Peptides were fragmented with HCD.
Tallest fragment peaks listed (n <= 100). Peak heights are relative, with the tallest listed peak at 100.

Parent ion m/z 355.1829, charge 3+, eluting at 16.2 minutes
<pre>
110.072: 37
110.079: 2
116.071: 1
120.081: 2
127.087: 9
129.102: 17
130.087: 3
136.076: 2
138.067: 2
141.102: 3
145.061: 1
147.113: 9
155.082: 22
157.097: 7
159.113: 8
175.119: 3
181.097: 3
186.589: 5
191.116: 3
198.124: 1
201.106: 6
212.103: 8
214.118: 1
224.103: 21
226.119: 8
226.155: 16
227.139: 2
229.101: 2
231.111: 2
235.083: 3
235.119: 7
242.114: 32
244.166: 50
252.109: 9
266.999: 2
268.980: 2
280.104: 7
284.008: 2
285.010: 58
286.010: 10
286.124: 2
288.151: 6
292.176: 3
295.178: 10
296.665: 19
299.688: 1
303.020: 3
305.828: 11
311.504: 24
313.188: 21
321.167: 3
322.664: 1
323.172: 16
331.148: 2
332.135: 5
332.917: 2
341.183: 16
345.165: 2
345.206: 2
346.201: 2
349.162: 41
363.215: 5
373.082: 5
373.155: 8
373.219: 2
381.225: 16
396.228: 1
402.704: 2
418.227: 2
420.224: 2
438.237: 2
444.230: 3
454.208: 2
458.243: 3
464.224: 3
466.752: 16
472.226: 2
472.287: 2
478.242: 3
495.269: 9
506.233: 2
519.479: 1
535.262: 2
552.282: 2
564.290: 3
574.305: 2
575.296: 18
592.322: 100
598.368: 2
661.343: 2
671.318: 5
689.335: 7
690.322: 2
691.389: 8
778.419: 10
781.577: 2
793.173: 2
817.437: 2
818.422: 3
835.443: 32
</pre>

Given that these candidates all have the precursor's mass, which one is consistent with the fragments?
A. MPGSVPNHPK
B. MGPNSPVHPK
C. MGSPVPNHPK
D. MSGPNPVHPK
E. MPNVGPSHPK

A
How many b and y ions does each candidate match? 17 for A, 8 for B, 13 for C, 8 for D and 8 for E.

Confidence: 99%
Fragment ions: 147.113 (y_1); 244.166 (y_2); 381.225 (y_3); 191.116 (y_3++); 495.269 (y_4); 592.322 (y_5); 296.665 (y_5++); 691.389 (y_6); 346.201 (y_6++); 778.419 (y_7); 835.443 (y_8); 418.227 (y_8++); 466.752 (y_9++); 311.504 (y_9+++); 229.101 (b_2); 286.124 (b_3); 373.155 (b_4); 472.226 (b_5); 129.102 (y_1-H2O); 130.087 (y_1-NH3); 226.155 (y_2-H2O); 227.139 (y_2-NH3); 363.215 (y_3-H2O); 478.242 (y_4-NH3); 575.296 (y_5-NH3); 288.151 (y_5-NH3++); 817.437 (y_8-H2O); 818.422 (y_8-NH3); 458.243 (y_9-NH3++); 454.208 (b_5-H2O); 201.106 (a_2); 444.230 (a_5); 127.087 (int PG-CO); 145.061 (int GS); 155.082 (int PG); 212.103 (int PN); 224.103 (int PGS-H2O); 235.119 (int HP); 242.114 (int PGS); 252.109 (int NH); 341.183 (int PGSV); 349.162 (int PNH); 438.237 (int PGSVP); 552.282 (int PGSVPN); 110.072 (immonium H)